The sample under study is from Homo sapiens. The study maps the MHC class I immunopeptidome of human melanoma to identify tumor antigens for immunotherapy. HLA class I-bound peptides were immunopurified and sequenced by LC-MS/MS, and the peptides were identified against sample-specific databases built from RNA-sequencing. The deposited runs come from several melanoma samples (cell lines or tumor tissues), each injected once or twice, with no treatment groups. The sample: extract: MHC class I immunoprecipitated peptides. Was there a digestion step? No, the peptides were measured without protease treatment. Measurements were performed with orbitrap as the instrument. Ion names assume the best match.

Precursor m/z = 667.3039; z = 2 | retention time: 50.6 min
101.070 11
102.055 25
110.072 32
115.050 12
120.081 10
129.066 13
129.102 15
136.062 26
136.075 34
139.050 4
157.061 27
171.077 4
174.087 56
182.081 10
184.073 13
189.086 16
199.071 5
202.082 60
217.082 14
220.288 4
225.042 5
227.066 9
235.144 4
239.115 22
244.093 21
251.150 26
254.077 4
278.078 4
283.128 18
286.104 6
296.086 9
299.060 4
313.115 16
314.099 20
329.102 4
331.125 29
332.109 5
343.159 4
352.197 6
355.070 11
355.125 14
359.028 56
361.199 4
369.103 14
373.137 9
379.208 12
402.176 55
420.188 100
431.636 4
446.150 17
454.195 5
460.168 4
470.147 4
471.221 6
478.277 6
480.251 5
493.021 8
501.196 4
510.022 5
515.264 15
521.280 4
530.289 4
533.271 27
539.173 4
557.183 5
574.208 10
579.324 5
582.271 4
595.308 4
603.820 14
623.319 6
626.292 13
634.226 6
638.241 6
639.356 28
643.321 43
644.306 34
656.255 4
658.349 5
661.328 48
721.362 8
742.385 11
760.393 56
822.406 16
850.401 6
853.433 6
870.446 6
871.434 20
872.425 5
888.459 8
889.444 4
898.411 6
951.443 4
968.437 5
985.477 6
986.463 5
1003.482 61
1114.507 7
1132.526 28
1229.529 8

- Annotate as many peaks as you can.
  - Imm-Q, 101.070
- Imm-E, 102.055
- Imm-H, 110.072
- Imm-Y, 136.075
- a2, 174.087
- y1, 182.081
- b2-H2O, 184.073
- SE-CO internal, 189.086
- SE-H2O internal, 199.071
- b2, 202.082
- SE internal, 217.082
- HT internal, 239.115
- DQ internal, 244.093
- IH internal, 251.150
- y2, 283.128
- b3-H2O, 313.115
- b3-NH3, 314.099
- b3, 331.125
- SED internal, 332.109
- DQV internal, 343.159
- IHT internal, 352.197
- EDQ-H2O internal, 355.125
- EDQ internal, 373.137
- QIH internal, 379.208
- y3-H2O, 402.176
- y3, 420.188
- b4, 446.150
- SEDQ internal, 460.168
- DQVQ internal, 471.221
- VQIH internal, 478.277
- y4-H2O, 515.264
- y4, 533.271
- b5-NH3, 557.183
- b5, 574.208
- y5-H2O, 643.321
- y5-NH3, 644.306
- b6-NH3, 656.255
- y5, 661.328
- y6-H2O, 742.385
- y6, 760.393
- y7-H2O, 870.446
- y7-NH3, 871.434
- y7, 888.459
- y8-H2O, 985.477
- y8-NH3, 986.463
- y8, 1003.482
- y9-H2O, 1114.507
- y9, 1132.526

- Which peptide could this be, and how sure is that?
  NSEDQVQIHTY (99%)

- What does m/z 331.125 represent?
  m/z 331.125 = b3; the first 3 residues (NSE), charge 1+.